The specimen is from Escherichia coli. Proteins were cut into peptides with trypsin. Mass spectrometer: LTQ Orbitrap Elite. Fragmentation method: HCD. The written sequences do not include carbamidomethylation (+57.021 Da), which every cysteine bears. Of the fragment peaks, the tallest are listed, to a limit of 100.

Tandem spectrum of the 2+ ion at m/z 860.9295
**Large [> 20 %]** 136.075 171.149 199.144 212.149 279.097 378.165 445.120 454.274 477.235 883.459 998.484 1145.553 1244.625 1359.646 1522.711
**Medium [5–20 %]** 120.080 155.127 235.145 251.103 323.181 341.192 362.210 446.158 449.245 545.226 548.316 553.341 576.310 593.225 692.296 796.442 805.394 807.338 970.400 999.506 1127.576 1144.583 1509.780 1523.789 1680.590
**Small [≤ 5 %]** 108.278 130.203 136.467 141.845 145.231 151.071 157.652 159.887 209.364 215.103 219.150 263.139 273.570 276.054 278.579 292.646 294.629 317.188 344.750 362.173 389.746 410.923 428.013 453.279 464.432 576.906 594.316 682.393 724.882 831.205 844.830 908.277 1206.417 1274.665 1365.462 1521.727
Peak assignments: 155.127 -> y_1 | 212.149 -> y_2 | 341.192 -> y_3 | 454.274 -> y_4 | 553.341 -> y_5 | 682.393 -> y_6 | 883.459 -> y_8 | 998.484 -> y_9 | 1145.553 -> y_10 | 1244.625 -> y_11 | 1359.646 -> y_12 | 1522.711 -> y_13 | 199.144 -> b_2 | 362.210 -> b_3 | 477.235 -> b_4 | 576.310 -> b_5 | 323.181 -> y_3-H2O | 171.149 -> a_2 | 215.103 -> int DV | 235.145 -> int VY-CO | 251.103 -> int YD-CO | 263.139 -> int VY | 279.097 -> int YD | 362.173 -> int DVF | 378.165 -> int VYD | 120.080 -> Imm-F | 136.075 -> Imm-Y
Candidates, best first:
#1 VVYDVFDSNEVLEGK(+8.01) - secure
Modified residues: a heavy SILAC label on K15
Elemental formula: C71[13C]6H117N15[15N]2O27
Error: -0.1 ppm
Bond coverage: 12 of 14
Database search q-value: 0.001
From protein: Putrescine-binding periplasmic protein PotF (potF, P31133)
Position in protein: 57-71
Organism: Escherichia coli